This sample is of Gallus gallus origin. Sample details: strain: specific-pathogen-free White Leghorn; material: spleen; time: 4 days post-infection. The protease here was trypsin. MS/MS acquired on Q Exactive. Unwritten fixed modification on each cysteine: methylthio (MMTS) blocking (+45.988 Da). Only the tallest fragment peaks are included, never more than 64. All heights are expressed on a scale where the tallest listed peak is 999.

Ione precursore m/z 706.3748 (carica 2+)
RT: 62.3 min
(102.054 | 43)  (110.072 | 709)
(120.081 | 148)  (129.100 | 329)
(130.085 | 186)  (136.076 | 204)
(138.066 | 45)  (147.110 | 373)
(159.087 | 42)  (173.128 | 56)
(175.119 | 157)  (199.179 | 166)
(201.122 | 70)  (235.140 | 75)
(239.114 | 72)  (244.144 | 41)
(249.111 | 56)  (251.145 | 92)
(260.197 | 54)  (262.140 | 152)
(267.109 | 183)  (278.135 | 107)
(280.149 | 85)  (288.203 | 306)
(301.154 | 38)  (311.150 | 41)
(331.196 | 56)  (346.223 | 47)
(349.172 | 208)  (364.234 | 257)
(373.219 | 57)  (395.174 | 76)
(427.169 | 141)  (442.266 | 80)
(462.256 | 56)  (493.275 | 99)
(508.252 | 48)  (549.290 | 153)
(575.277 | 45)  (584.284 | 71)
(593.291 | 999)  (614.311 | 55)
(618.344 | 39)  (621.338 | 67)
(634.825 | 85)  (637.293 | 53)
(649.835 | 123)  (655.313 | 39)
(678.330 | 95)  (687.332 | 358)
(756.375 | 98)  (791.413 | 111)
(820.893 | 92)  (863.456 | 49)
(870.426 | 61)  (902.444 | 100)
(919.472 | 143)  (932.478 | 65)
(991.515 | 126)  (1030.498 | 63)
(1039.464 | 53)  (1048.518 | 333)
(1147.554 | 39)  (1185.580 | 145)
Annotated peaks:
mz,ion
147.110,y1 +K
262.140,y2 +D
349.172,y3 +S
462.256,y4 +L
549.290,y5 +S
678.330,y6 +E
791.413,y7 +L
919.472,y8 +Q
1048.518,y9 +E
1185.580,y10 +H
593.291,y10++
649.835,y11++ +L
364.234,b3 +LLH
493.275,b4 +E
621.338,b5 +Q
863.456,b7 +LE
130.085,y1-NH3
902.444,y8-NH3
1030.498,y9-H2O
584.284,y10-H2O++
346.223,b3-H2O
932.478,b8-H2O
199.179,a2
173.128,internal-SL-CO
201.122,internal-SL
239.114,internal-HE-CO
267.109,internal-HE
508.252,internal-LHEQ
102.054,Imm-E
110.072,Imm-H
Peptide: LLHEQLESLSDK
Confidence in the match: 99%
Modified residues: none
Calculated mass: 1410.7355 Da
Precursor mass error: -0.3 ppm
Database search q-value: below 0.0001
From protein: Nucleoprotein TPR (TPR, A0A8V0ZIK0)
Residues: 1247-1258
Species: Gallus gallus
Residues the ladder does not order: none